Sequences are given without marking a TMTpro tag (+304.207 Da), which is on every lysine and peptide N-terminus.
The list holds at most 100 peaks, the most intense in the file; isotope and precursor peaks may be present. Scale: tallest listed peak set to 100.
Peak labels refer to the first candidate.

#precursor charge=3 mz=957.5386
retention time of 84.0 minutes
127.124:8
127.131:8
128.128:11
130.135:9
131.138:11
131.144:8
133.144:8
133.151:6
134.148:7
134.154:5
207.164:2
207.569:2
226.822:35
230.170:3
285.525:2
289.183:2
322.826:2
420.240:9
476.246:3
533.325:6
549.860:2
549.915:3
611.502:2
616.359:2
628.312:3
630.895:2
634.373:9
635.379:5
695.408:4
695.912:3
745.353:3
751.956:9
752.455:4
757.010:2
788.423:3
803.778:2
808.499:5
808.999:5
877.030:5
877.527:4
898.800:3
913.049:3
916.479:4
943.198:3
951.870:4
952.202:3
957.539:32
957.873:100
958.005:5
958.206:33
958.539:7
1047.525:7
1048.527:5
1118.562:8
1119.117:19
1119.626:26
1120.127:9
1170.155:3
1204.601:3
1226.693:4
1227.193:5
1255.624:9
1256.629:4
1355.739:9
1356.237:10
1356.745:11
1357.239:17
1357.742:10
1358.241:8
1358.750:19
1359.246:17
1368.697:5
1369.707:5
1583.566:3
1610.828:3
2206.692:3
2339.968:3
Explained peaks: y4 = 476.246, y7 = 788.423, y8 = 916.479, y9 = 1047.525, y10 = 1118.562, y11 = 1255.624, y11^2+ = 628.312, y12 = 1368.697, y14 = 1610.828, y17^2+ = 1119.117, b1 = 420.240, b2 = 533.325, b3 = 634.373, b6^2+ = 630.895, b7^2+ = 695.408, b8^2+ = 751.956, b9^2+ = 808.499, b10^2+ = 877.030, b3-H2O = 616.359, precursor-NH3^3+ = 951.870, precursor^3+ = 957.539, tag reporter = 127.124, tag reporter = 127.131, tag reporter = 128.128, tag reporter = 130.135, tag reporter = 131.138, tag reporter = 131.144, tag reporter = 133.144, tag reporter = 133.151, tag reporter = 134.148, tag reporter = 134.154, b3 iso1 = 635.379, b7^2+ iso1 = 695.912, b8^2+ iso1 = 752.455, b9^2+ iso1 = 808.999, b10^2+ iso1 = 877.527, precursor-NH3^3+ iso1 = 952.202, precursor^3+ iso1 = 957.873, precursor^3+ iso2 = 958.206, precursor^3+ iso3 = 958.539, y9 iso1 = 1048.527, y17^2+ iso1 = 1119.626, y17^2+ iso2 = 1120.127, y11 iso1 = 1256.629, y12 iso1 = 1369.707
First choice: DLTPPKEILHAMQAQITAER
Confidence in the match: 99%
Modified residues: only the fixed ones; Formula: C114[13C]14H214N30[15N]4O37S; Explained intensity: 69%; Backbone bonds with an ion: 12 of 19; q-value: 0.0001; Neutral mass: 2869.594 Da

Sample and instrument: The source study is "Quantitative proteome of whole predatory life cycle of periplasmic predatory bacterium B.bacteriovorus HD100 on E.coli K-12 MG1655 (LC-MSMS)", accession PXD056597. The sample was sourced from Bdellovibrio bacteriovorus HD100. Recorded for this sample: strain: HD100 and K-12 MG1655; material: cell pellet; genotype: wild type; medium: Ca/HEPES buffer. The proteins were cleaved with trypsin. Spectra from Orbitrap Fusion Lumos.